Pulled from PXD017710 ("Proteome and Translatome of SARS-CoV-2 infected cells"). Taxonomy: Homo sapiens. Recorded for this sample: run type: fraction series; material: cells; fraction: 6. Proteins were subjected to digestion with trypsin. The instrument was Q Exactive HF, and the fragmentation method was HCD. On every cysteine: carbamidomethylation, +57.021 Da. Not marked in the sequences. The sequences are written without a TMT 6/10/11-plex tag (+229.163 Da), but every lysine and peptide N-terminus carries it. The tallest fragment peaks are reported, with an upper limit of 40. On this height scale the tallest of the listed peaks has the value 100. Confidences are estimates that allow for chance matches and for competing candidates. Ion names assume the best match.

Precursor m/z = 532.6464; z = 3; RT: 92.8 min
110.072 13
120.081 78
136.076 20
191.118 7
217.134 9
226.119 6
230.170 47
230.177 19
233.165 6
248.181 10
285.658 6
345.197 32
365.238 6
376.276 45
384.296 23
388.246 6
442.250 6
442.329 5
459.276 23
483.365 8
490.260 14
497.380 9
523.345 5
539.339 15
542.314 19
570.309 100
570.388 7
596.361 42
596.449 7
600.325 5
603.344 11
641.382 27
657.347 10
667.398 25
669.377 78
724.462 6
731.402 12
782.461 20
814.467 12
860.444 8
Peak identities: 376.276 [y1 +K]; 539.339 [y2 +Y]; 596.361 [y3 +G]; 667.398 [y4 +A]; 814.467 [y5 +F]; 345.197 [b1 +D]; 442.250 [b2 +P]; 570.309 [b3 +Q]; 669.377 [b4 +V]; 782.461 [b5 +L]; 542.314 [a3]; 641.382 [a4]; 226.119 [int(PQ)]; 120.081 [imm. F]; 136.076 [imm. Y]; 230.170 [tag ion]
Potential peptides:
1. DPQVLFAGYK: 99%
PTMs: only the fixed ones | Precursor mass error: +3.1 ppm | Share of listed intensity explained: 71% | Bond coverage: 9 of 9 | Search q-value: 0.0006 | Neutral mass: 1594.917 Da | Residues the ladder does not order: none